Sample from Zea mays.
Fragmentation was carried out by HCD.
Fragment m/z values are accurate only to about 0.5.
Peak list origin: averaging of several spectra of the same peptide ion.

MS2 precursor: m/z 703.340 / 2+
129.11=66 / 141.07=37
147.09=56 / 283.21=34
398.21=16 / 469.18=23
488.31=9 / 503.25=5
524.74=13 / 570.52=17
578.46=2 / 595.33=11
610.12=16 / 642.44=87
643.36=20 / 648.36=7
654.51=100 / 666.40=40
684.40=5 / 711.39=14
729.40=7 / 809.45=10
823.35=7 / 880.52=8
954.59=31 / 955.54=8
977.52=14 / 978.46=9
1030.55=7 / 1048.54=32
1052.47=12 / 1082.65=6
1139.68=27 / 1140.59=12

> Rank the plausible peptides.
APGKDQS[+79.9663]PGLDLK
Reliability: 99%
Alternative assignments: none found

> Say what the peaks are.
m/z 129.11: y1-H2O+
m/z 141.07: a2+
m/z 147.09: y1+
m/z 469.18: b5+ or y8++
m/z 488.31: y4+
m/z 524.74: b11-H3PO4++
m/z 570.52: y11-H3PO4++
m/z 642.44: y6+
m/z 643.36: y6+ 13C
m/z 654.51: p-H3PO4++
m/z 666.40: b7-H3PO4+
m/z 711.39: y7-H3PO4+
m/z 809.45: y7+
m/z 954.59: y9-H3PO4+
m/z 955.54: y9-H3PO4+ 13C
m/z 1048.54: b11-H3PO4+
m/z 1052.47: y9+
m/z 1082.65: y10-H3PO4+
m/z 1139.68: y11-H3PO4+
m/z 1140.59: y11-H3PO4+ 13C